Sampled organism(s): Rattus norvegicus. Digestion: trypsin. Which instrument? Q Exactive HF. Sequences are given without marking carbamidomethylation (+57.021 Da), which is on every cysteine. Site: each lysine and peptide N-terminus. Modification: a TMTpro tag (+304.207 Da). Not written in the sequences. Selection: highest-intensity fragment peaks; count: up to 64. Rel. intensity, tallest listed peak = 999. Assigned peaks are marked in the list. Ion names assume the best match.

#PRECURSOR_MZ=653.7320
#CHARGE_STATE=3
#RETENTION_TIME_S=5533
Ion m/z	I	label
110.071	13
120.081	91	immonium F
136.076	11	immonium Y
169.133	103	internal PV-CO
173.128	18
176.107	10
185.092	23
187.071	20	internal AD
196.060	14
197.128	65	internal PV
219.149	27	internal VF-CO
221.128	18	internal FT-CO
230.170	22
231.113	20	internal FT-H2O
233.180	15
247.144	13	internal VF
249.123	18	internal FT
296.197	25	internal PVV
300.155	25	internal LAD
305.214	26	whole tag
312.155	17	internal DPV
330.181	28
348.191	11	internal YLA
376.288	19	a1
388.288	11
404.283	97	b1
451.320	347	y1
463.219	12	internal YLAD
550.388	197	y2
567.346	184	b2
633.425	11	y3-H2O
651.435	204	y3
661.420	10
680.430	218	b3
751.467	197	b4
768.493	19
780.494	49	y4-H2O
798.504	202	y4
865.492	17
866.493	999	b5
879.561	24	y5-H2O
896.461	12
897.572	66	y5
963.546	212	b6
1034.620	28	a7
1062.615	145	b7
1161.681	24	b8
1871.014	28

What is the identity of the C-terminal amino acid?
Lysine, symbol K.

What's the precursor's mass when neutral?
1958.174 Da, found by subtracting 1.00728 from the m/z and multiplying the difference by 3.

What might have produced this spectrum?
VYLADPVVFTVK [secure, 99%]